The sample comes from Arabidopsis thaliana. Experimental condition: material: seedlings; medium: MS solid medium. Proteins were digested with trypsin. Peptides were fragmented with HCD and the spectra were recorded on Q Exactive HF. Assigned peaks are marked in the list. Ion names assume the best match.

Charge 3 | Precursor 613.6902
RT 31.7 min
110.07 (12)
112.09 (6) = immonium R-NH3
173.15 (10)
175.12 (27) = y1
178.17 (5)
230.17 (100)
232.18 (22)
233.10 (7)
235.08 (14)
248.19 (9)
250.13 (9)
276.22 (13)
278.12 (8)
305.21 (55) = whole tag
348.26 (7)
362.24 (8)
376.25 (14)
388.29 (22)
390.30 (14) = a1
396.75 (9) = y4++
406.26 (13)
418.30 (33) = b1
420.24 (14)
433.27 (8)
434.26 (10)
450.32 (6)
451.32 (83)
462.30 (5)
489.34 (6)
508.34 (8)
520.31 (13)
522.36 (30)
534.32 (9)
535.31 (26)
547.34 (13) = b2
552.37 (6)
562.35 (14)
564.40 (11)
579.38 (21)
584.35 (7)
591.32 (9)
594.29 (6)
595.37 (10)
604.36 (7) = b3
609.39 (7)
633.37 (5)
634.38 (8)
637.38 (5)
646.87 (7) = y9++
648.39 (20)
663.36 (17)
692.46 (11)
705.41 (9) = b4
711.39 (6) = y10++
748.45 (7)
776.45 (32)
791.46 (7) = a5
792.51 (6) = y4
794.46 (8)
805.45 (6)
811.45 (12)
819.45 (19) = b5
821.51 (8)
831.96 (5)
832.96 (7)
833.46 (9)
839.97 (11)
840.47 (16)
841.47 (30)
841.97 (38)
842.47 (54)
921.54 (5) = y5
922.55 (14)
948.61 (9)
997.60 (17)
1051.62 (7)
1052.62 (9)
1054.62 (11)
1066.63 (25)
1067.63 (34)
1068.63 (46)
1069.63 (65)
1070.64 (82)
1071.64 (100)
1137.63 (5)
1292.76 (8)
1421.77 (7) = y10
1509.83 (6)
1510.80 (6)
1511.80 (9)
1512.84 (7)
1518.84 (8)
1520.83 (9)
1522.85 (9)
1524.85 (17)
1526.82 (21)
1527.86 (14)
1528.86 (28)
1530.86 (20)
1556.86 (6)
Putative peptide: [TMTpro]-LEGTNVEQGK[TMTpro]R (90%)
Chemical formula: C66[13C]14H137N19[15N]4O25
Theoretical neutral mass: 1838.0507 Da
Share of listed intensity explained: 13%
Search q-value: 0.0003
Order not fixed by the main ion series: Q8-K10